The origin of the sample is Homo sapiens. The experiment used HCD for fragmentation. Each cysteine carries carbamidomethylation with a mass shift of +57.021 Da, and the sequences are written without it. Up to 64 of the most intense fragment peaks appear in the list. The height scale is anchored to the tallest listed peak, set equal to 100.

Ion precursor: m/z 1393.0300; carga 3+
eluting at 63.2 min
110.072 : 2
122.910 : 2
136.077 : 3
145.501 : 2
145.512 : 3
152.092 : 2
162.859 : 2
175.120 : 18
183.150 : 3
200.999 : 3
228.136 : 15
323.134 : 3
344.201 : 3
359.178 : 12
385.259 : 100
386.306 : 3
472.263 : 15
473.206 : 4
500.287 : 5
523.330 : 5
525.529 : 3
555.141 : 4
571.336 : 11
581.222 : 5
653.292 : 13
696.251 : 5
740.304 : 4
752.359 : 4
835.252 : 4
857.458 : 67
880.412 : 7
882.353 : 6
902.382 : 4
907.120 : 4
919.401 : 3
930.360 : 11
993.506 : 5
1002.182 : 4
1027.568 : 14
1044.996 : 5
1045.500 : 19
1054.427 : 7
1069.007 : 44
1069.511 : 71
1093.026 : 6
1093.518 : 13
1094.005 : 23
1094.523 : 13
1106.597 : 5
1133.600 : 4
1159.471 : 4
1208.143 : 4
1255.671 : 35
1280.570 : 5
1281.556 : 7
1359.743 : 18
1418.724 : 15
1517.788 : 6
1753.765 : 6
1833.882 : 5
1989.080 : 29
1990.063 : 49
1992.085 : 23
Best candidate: [Acetyl]-EAGVCVTMEMVKDALDQLRGAVMIVYPMGLPPYDPIR
Certainty: tentative
Precursor neutral mass: 4176.068 Da
Identified fragments: imm. Y = 136.077, y1 = 175.120, internal AGV = 228.136, internal VMI = 344.201, internal VCV = 359.178, y3 = 385.259, internal PPYD = 473.206, y4 = 500.287, y7 = 857.458, y9 = 1027.568, y11 = 1255.671, y12 = 1418.724, y13 = 1517.788